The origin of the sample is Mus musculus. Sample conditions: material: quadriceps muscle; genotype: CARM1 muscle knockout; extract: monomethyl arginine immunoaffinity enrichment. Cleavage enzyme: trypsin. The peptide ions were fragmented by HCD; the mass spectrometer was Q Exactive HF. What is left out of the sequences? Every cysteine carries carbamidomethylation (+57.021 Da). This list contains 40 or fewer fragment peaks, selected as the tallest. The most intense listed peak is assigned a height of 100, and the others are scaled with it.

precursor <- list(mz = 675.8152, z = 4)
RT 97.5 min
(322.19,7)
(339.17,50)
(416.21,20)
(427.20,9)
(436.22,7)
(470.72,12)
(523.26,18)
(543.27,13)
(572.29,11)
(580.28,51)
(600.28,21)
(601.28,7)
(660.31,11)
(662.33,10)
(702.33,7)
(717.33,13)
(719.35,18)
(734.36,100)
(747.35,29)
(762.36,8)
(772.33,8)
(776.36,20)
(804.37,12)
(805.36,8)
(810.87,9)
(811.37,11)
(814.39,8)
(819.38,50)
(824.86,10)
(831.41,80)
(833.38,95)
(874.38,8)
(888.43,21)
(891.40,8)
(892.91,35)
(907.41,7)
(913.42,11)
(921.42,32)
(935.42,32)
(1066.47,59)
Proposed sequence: SGR(+14.02)GGNFGFGDSR(+14.02)GGGGNFGPGPGSNFR (prob. 35%)
Fragment annotation: y2 +FR (322.19), y3 +N (436.22), y4 +S (523.26), y5 +G (580.28), y6 2+ +P (339.17), y7 +G (734.36), y8 +P (831.41), y8 2+ (416.21), y9 +G (888.43), b6 (543.27), b8 +FG (747.35), b11 +FGD (1066.47), b17 2+ (776.36), b18 2+ +N (833.38), b20 2+ +FG (935.42), y6-NH3 (660.31), y7-NH3 (717.33), y8-NH3 (814.39), b18-NH3 2+ (824.86), a8 (719.35)